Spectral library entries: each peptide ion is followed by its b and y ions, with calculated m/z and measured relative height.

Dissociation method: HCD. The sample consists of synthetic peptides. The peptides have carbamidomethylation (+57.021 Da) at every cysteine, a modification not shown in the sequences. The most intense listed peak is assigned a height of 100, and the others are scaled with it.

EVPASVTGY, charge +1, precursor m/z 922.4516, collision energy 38
182.0812 : 89 "y1"
229.1183 : 100 "b2"
239.1026 : 84 "y2"
326.1711 : 32 "b3"
340.1503 : 100 "y3"
397.2082 : 21 "b4"
439.2187 : 16 "y4"
484.2402 : 37 "b5"
526.2507 : 5 "y5"
694.3406 : 26 "y7"

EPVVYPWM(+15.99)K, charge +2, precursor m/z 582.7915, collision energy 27
147.1128 : 4 "y1"
227.1026 : 2 "b2"
289.1438 : 1 "y4^2+"
294.1482 : 8 "y2"
326.1711 : 2 "b3"
370.6754 : 4 "y5^2+"
420.2097 : 2 "y6^2+"
425.2395 : 2 "b4"
480.2275 : 5 "y3"
518.2703 : 6 "y8^2+"
577.2803 : 100 "y4"
740.3436 : 75 "y5"
839.4120 : 25 "y6"
938.4804 : 13 "y7"

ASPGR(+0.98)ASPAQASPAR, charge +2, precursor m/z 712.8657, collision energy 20
343.2088 : 3 "y3"
430.2408 : 2 "y4"
470.2358 : 3 "b5"
501.2780 : 1 "y5"
541.2729 : 4 "b6"
625.8098 : 4 "b14^2+"
628.3049 : 3 "b7"
633.8311 : 100 "y13^2+"
677.3471 : 2 "y14^2+"
797.4265 : 7 "y8"
884.4584 : 7 "y9"
955.4955 : 7 "y10"
995.4905 : 1 "b11"
1082.5225 : 2 "b12"

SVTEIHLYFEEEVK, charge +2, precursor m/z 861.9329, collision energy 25
147.1128 : 15 "y1"
187.1077 : 9 "b2"
246.1812 : 21 "y2"
288.1554 : 7 "b3"
375.2238 : 6 "y3"
417.1980 : 31 "b4"
504.2664 : 9 "y4"
530.2820 : 9 "b5"
597.2955 : 21 "y9^2+"
633.3090 : 6 "y5"
653.8375 : 16 "y10^2+"
667.3409 : 31 "b6"
674.8246 : 4 "b11^2+"
718.3588 : 13 "y11^2+"
739.3459 : 5 "b12^2+"
768.8827 : 80 "y12^2+"
780.3774 : 7 "y6"
780.4250 : 23 "b7"
818.4169 : 3 "y13^2+"
943.4407 : 44 "y7"
1056.5248 : 46 "y8"
1090.5568 : 7 "b9"
1193.5837 : 100 "y9"
1219.5994 : 17 "b10"
1306.6677 : 21 "y10"
1348.6420 : 12 "b11"
1435.7103 : 7 "y11"
1477.6846 : 37 "b12"
1536.7581 : 12 "y12"
1576.7529 : 19 "b13"

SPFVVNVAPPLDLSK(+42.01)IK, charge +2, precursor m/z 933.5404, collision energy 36
147.1128 : 3 "y1"
185.0921 : 31 "b2"
260.1969 : 5 "y2"
332.1605 : 100 "b3"
430.3024 : 14 "y3"
431.2289 : 48 "b4"
517.3344 : 27 "y4"
526.8212 : 3 "y9^2+"
530.2973 : 16 "b5"
630.4185 : 26 "y5"
644.3402 : 11 "b6"
743.4086 : 7 "b7"
745.4454 : 12 "y6"
814.4457 : 2 "b8"
858.5295 : 3 "y7"
955.5823 : 18 "y8"
1052.6350 : 100 "y9"
1123.6721 : 31 "y10"
1222.7406 : 4 "y11"
1336.7834 : 7 "y12"
1435.8519 : 4 "y13"

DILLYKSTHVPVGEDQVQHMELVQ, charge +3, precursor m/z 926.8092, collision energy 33
147.0764 : 95 "y1"
229.1183 : 99 "b2"
246.1448 : 35 "y2"
342.2024 : 100 "b3"
359.2289 : 1 "y3"
455.2864 : 29 "b4"
536.2953 : 49 "b9^2+"
585.8295 : 14 "b10^2+"
618.3497 : 7 "b5"
683.8901 : 2 "b12^2+"
746.4447 : 1 "b6"
756.3709 : 7 "y6"
804.8879 : 3 "y14^2+"
833.4767 : 3 "b7"
834.4356 : 5 "b15^2+"
854.4222 : 2 "y15^2+"
934.5244 : 9 "b8"
947.9991 : 1 "b17^2+"
1012.0284 : 2 "b18^2+"
1071.5834 : 13 "b9"
1080.5579 : 3 "b19^2+"
1081.0389 : 2 "y19^2+"
1146.0781 : 2 "b20^2+"
1170.6517 : 31 "b10"
1210.5994 : 7 "b21^2+"
1267.1414 : 3 "b22^2+"
1316.6757 : 1 "b23^2+"
1412.6475 : 1 "y12"